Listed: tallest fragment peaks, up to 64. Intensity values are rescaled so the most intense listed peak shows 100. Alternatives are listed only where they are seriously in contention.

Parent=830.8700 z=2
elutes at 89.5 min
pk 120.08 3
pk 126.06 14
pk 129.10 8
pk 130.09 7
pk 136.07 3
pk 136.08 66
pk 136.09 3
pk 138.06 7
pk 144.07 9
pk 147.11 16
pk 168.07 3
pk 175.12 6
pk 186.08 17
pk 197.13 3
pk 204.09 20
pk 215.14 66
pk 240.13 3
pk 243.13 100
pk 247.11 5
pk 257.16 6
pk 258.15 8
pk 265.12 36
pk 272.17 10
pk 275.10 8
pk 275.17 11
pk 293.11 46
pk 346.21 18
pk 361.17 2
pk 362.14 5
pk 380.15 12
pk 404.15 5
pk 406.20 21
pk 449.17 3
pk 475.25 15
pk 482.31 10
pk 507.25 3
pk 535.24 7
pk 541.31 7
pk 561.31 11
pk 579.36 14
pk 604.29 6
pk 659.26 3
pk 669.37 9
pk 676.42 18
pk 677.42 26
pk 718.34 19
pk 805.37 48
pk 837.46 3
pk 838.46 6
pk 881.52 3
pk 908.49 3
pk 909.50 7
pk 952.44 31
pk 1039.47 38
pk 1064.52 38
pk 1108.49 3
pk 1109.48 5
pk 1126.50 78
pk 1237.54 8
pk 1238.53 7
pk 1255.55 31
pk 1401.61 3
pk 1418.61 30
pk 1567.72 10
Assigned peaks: 147.11 -> y1+ +K, 275.17 -> y2+ +Q, 346.21 -> y3+ +A, 475.25 -> y4+ +E, 604.29 -> y5+ +E, 718.34 -> y6+ +N, 805.37 -> y7+ +S, 952.44 -> y8+ +F, 1039.47 -> y9+ +S, 1126.50 -> y10+ +S, 1255.55 -> y11+ +E, 1418.61 -> y12+ +Y, 243.13 -> b2+ +LE, 406.20 -> b3+ +Y, 535.24 -> b4+ +E, 129.10 -> y1-H2O+, 130.09 -> y1-NH3+, 257.16 -> y2-H2O+, 258.15 -> y2-NH3+, 1108.49 -> y10-H2O+, 1109.48 -> y10-NH3+, 1237.54 -> y11-H2O+, 1238.53 -> y11-NH3+, 215.14 -> a2+, 507.25 -> a4+, 265.12 -> internal EY-CO, 275.10 -> internal EY-H2O, 293.11 -> internal EY, 362.14 -> internal YES-H2O, 380.15 -> internal YES, 120.08 -> imm. F, 136.08 -> imm. Y
Leading candidate: LEYESSFSNEEAQK (confidence 0.99)
Formula: C71H105N17O29
Calculated monoisotopic mass: 1659.7264 Da
Intensity explained: 73%
Bond coverage: 12 of 13
Organism: Homo sapiens
Order taken from the database: L1-E2

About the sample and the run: Sample species: Homo sapiens. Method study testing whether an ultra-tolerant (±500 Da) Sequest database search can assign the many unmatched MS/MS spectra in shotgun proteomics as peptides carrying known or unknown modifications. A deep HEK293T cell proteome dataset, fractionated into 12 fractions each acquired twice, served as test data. Experimental condition: strain: HEK293T; material: cells; method: Q Exactive, data-dependent MS/MS. Note that fragmentation was by HCD.